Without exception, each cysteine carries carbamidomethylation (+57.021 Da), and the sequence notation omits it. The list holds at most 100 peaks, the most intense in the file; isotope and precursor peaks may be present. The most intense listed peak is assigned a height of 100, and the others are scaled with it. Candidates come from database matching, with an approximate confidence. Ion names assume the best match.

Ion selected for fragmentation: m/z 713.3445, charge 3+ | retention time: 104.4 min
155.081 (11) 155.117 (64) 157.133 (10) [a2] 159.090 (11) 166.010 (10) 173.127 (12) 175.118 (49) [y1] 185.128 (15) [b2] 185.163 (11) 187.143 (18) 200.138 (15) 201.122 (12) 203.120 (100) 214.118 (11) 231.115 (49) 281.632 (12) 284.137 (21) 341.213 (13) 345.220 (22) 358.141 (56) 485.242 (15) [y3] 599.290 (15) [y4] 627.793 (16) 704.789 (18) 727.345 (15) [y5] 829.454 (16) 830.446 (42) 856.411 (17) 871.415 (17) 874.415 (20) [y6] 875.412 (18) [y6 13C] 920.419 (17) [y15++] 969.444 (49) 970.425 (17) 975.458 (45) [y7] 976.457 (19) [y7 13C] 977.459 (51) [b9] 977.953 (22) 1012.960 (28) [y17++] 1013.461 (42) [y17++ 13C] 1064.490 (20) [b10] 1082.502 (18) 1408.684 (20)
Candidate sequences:
- IANENQTLASVTFQNYFR plus a sodium ion in place of a proton (+21.982 Da), site not determined	good
Precursor neutral mass: 2137.012 Da

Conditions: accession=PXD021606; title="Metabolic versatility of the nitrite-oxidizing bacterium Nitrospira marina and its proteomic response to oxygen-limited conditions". The specimen is from Nitrospira marina Nb-295. Sample conditions: strain: Nb-295; material: cells. Digest: trypsin. Instrument used: Q Exactive.